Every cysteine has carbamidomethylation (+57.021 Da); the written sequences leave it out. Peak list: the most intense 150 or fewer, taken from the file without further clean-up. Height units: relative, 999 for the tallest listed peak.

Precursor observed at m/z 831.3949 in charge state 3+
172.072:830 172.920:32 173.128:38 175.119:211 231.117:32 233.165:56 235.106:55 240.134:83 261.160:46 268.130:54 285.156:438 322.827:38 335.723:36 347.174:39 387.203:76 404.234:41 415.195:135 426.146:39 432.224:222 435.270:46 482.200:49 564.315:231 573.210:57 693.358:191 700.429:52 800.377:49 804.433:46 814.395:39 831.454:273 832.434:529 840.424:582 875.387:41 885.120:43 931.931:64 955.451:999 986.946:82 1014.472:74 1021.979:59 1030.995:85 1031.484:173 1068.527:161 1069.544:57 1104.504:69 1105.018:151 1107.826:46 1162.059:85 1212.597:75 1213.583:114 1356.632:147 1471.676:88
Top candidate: [+43.0058]-QLFAQFDKDGSGSLDFEEFLR (90%)
Elemental formula: C112H162N28O37; Theoretical neutral mass: 2491.1656 Da; Matched intensity: 68%; Bonds covered: 14 of 20; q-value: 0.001; Taxon: Nematostella vectensis; Precursor neutral mass: 2491.163 Da; Stretches of unproven order: A4-D7, G10-S11, G12-S13, F19-L20
Peak annotations: 175.119 [y1+] | 435.270 [y3+] | 564.315 [y4+] | 693.358 [y5+] | 840.424 [y6+] | 955.451 [y7+] | 1068.527 [y8+] | 1212.597 [y10+] | 1356.632 [y12+] | 1471.676 [y13+] | 800.377 [y14++] | 1030.995 [y18++] | 1104.504 [y19++] | 172.072 [b1+] | 285.156 [b2+] | 432.224 [b3+] | 986.946 [y17-NH3++] | 1021.979 [y18-H2O++] | 268.130 [b2-NH3+] | 415.195 [b3-NH3+] | 404.234 [a3+] | 233.165 [internal-LF-CO] | 261.160 [internal-LF] | 347.174 [internal-FAQ]

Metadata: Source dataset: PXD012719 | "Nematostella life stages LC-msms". Organism of origin: Nematostella vectensis. Digest: trypsin. Analysis was carried out on Q Exactive. These are deconvoluted peaks, so an ion of higher charge, the precursor included, can appear at its 1+ m/z.